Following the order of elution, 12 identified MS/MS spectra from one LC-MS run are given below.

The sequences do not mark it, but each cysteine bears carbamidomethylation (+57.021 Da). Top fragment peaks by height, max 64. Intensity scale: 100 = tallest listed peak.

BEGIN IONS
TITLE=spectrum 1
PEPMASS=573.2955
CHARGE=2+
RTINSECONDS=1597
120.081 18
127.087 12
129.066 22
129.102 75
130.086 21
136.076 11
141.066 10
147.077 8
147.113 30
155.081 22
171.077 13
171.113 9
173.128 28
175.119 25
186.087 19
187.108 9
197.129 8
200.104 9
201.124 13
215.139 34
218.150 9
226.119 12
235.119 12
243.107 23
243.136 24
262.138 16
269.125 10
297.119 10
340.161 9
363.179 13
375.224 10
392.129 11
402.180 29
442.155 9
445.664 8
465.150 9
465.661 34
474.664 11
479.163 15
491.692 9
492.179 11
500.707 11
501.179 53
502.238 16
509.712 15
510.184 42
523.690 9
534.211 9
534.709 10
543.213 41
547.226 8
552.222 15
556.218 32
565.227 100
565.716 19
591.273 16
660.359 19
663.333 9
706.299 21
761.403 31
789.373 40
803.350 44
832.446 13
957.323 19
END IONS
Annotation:
147.113,y1
262.138,y2
375.224,y3
660.359,y6
761.403,y7
832.446,y8
129.066,b2
200.104,b3
129.102,y1-18
130.086,y1-17
297.119,b4-17
Top hit: AGANATGEVLDK (good, 90%)

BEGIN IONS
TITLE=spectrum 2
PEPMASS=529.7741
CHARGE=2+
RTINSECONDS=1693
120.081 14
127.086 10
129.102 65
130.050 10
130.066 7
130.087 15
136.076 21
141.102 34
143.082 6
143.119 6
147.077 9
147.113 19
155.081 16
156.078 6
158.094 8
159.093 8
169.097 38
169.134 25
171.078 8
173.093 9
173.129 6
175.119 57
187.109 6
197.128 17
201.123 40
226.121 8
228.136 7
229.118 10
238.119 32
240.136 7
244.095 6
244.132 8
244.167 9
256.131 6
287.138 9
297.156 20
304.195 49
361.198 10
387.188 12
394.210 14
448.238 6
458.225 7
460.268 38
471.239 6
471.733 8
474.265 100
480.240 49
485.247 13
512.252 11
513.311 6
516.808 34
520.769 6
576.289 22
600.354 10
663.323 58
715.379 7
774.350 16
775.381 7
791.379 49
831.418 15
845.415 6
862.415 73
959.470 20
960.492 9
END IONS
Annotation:
175.119,y1
361.198,y2
576.289,y5
663.323,y6
791.379,y7
862.415,y8
959.470,y9
480.240,y9(2+)
197.128,b2
158.094,y1-17
774.350,y7-17
387.188,y7-18(2+)
471.239,y9-18(2+)
169.134,a2
520.769,prec-18(2+)
297.156,int(PAQ)
159.093,imm. W
Top hit: VPAQSGASWR (firm, 99%)

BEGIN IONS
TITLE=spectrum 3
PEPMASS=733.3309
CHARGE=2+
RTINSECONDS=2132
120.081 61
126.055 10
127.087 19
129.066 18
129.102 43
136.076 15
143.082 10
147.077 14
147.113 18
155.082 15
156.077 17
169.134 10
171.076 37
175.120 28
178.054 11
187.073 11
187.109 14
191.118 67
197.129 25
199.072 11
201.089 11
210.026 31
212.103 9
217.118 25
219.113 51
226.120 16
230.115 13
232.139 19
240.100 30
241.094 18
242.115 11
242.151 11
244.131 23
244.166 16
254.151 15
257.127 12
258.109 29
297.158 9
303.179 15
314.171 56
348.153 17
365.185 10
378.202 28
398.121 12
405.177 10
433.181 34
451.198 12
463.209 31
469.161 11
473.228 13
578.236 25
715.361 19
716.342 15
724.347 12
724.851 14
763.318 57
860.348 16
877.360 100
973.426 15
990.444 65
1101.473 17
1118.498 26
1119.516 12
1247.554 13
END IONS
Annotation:
175.120,y1
232.139,y2
303.179,y3
463.209,y4
578.236,y5
763.318,y7
877.360,y8
990.444,y9
1118.498,y10
1247.554,y11
219.113,b2
348.153,b3
973.426,y9-17
1101.473,y10-17
191.118,a2
129.066,int(AG)
230.115,int(EQ-28)
240.100,int(EQ-18)
242.151,int(QL)
258.109,int(EQ)
405.177,int(FEQ)
120.081,imm. F
Top hit: AFEQLNGQDCAGR (firm, 99%)

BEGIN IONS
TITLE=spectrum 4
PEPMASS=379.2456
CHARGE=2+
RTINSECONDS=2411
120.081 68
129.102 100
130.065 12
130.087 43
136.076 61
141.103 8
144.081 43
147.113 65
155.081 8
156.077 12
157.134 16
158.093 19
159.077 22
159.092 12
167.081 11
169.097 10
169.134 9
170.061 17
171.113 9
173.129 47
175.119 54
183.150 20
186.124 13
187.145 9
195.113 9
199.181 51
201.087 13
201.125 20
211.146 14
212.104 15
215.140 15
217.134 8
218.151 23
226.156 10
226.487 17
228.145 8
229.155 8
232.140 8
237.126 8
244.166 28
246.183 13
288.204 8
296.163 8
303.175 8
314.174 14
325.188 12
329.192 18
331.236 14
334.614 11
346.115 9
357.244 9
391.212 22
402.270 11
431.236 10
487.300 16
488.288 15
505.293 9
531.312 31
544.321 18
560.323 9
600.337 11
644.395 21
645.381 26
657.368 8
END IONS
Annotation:
147.113,y1
218.151,y2
331.236,y3
402.270,y4
531.312,y5
644.395,y6
129.102,y1-18
130.087,y1-17
201.125,y2-17
199.181,a2
Top hit: LLEALAK (good, 90%) / ILEALAK (speculative, 10%)

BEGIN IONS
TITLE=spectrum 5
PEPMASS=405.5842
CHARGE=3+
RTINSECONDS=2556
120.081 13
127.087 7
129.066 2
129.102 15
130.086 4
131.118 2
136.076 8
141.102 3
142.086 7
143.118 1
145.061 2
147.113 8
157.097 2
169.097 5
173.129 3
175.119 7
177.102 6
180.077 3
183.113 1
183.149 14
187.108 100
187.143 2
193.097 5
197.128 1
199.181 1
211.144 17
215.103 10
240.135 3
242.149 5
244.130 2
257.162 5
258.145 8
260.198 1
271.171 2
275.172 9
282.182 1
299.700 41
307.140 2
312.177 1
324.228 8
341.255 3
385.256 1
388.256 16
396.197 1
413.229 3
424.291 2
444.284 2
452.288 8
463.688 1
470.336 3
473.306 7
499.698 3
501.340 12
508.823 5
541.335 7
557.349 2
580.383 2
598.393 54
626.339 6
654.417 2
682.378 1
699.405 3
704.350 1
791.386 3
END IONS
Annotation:
175.119,y1
385.256,y3
473.306,y8(2+)
508.823,y9(2+)
557.349,y10(2+)
242.149,a3
Top hit: TPAPPRPLIPR (good, 90%)

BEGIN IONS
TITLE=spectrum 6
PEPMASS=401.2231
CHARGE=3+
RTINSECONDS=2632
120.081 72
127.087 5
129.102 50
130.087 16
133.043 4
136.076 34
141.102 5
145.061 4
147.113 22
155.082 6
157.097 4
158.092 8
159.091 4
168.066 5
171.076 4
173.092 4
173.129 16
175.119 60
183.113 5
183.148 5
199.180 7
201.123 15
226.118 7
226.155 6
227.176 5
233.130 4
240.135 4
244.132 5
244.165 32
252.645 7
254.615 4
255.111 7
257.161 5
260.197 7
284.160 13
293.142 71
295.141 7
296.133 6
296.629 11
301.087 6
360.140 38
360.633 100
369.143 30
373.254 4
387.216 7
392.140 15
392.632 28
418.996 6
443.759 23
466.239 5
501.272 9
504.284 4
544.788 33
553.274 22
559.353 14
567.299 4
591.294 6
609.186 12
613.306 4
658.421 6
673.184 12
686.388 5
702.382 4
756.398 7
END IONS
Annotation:
175.119,y1
387.216,y6(2+)
443.759,y7(2+)
501.272,y8(2+)
544.788,y9(2+)
201.123,b2
158.092,y1-17
756.398,y6-17
183.113,b2-18
173.129,a2
Top hit: ISDIAEEIRR (firm, 99%)

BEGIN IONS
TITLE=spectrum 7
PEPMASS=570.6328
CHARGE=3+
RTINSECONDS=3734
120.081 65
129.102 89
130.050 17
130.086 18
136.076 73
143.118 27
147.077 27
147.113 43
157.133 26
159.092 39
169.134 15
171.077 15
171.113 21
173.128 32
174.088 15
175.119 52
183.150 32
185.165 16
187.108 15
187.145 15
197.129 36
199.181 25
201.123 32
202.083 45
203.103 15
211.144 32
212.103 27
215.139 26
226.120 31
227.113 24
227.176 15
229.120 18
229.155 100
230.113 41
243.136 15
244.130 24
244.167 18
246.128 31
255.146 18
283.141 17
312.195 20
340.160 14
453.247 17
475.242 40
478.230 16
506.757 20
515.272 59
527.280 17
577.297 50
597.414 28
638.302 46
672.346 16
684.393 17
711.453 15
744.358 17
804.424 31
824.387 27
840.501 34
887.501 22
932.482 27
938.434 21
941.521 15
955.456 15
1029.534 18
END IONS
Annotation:
147.113,y1
744.358,y6
955.456,y8
478.230,y8(2+)
684.393,b6
129.102,y1-18
130.086,y1-17
244.130,y2-18
938.434,y8-17
120.081,imm. F
136.076,imm. Y
Top hit: KIEEIAAPNYFTADK (good, 90%)

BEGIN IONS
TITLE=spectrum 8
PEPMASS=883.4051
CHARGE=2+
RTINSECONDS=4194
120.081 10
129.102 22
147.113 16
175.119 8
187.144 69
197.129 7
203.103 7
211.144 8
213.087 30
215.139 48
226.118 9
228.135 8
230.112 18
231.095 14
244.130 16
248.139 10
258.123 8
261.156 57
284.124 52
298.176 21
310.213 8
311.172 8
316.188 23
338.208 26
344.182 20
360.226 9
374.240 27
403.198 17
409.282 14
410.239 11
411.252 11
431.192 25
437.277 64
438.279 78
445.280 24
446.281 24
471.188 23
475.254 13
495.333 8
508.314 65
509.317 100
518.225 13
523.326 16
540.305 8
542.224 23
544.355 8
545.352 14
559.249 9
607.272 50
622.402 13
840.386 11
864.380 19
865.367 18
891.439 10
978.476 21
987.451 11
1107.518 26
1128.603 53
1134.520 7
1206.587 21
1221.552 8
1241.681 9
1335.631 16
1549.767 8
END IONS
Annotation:
175.119,y1
840.386,y7
987.451,y8
1134.520,y9
1221.552,y10
231.095,b2
344.182,b3
559.249,y9-17(2+)
213.087,b2-18
203.103,a2
316.188,a3
120.081,imm. F
Top hit: TEINSSFFYSSAEQR (good, 90%)

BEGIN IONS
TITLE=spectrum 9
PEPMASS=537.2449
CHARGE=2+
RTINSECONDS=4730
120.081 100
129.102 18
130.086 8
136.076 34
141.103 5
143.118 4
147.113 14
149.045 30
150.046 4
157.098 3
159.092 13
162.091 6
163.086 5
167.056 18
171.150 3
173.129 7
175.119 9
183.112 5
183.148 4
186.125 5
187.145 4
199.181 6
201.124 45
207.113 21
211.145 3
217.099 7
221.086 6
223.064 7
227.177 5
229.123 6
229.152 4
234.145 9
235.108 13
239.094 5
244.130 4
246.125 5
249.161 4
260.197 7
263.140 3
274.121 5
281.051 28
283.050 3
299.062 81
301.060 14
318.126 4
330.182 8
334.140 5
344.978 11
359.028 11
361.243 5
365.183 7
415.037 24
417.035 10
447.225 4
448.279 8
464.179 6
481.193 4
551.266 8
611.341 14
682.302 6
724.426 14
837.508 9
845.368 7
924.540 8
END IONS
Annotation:
147.113,y1
234.145,y2
365.183,y3
551.266,y4
682.302,y5
845.368,y6
129.102,y1-18
130.086,y1-17
201.124,a2
481.193,int(YMW)
136.076,imm. Y
159.092,imm. W
Top hit: DLYMWMSK (firm, 99%)

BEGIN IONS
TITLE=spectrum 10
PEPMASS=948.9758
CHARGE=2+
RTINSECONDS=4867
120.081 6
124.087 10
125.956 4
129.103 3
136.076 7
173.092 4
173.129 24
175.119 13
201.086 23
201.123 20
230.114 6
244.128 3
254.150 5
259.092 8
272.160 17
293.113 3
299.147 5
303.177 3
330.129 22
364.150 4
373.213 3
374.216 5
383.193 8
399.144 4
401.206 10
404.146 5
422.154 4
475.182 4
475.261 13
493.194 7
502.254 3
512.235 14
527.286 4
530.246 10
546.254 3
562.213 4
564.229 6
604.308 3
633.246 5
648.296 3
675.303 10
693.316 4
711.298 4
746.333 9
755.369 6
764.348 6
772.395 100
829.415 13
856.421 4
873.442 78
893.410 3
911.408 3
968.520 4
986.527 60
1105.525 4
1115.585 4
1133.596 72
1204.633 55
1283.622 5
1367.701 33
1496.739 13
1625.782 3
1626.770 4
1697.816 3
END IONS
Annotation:
175.119,y1
303.177,y2
374.216,y3
475.261,y4
604.308,y5
772.395,y7
873.442,y8
986.527,y9
1133.596,y10
1204.633,y11
1367.701,y12
1496.739,y13
1625.782,y14
201.123,b2
272.160,b3
401.206,b4
530.246,b5
693.316,b6
764.348,b7
911.408,b8
755.369,y7-17
856.421,y8-17
968.520,y9-18
1115.585,y10-18
254.150,b3-18
383.193,b4-18
512.235,b5-18
675.303,b6-18
746.333,b7-18
893.410,b8-18
173.129,a2
502.254,a5
173.092,int(TA)
201.086,int(AE)
259.092,int(EE)
293.113,int(EY)
330.129,int(AEE)
364.150,int(EYA)
404.146,int(EEY-18)
422.154,int(EEY)
493.194,int(AEEY)
120.081,imm. F
136.076,imm. Y
Top hit: SIAEEYAFLTPAETAQR (firm, 99%)

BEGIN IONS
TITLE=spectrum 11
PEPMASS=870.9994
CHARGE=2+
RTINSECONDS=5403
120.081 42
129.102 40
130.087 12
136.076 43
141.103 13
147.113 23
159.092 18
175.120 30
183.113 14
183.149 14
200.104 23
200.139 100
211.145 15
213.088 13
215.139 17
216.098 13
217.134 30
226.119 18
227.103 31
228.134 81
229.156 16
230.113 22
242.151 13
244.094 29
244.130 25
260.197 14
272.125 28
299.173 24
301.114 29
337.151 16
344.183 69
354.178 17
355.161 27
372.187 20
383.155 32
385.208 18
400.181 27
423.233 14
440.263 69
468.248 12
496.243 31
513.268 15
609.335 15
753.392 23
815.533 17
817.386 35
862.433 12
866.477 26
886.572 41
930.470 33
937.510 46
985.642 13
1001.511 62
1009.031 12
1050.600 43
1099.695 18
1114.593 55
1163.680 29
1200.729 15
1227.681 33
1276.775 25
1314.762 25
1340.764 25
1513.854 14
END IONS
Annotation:
147.113,y1
260.197,y2
815.533,y7
886.572,y8
985.642,y9
1200.729,y11
1314.762,y12
1513.854,y14
228.134,b2
299.173,b3
129.102,y1-18
130.087,y1-17
200.139,a2
344.183,int(TIE)
Top hit: NIAQNTNVATIELVLK (firm, 99%)

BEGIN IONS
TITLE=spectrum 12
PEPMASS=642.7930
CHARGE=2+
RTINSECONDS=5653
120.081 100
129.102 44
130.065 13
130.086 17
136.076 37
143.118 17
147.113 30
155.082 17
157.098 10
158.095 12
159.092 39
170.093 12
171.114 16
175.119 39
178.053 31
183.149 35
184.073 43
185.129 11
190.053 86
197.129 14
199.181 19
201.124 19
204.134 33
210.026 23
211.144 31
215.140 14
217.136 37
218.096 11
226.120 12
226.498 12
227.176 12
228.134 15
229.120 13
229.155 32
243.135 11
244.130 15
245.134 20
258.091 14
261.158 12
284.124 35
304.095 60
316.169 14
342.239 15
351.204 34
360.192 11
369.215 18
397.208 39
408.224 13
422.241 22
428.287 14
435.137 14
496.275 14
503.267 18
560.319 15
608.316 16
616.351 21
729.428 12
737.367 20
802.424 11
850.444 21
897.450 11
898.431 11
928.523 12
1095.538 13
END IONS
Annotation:
147.113,y1
204.134,y2
351.204,y3
422.241,y4
608.316,y5
737.367,y6
850.444,y7
1095.538,y9
190.053,b1
304.095,b2
435.137,b3
129.102,y1-18
130.086,y1-17
120.081,imm. F
159.092,imm. W
Top hit: [Acetyl]-M[Oxidation]NMLEWAFGK (firm, 99%)

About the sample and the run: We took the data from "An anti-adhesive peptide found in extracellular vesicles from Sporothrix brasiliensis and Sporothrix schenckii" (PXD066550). Sample organism: Sporothrix sp. Extracellular vesicles were isolated from two sporotrichosis agents, Sporothrix brasiliensis and Sporothrix schenckii, grown on solid medium, and their protein cargo was characterised by label-free proteomics to find shared and species-specific components. Three biological replicates per species were run, mostly in technical duplicate. The sample was digested using trypsin. Fragmentation by HCD; spectra measured on Orbitrap Exploris 480.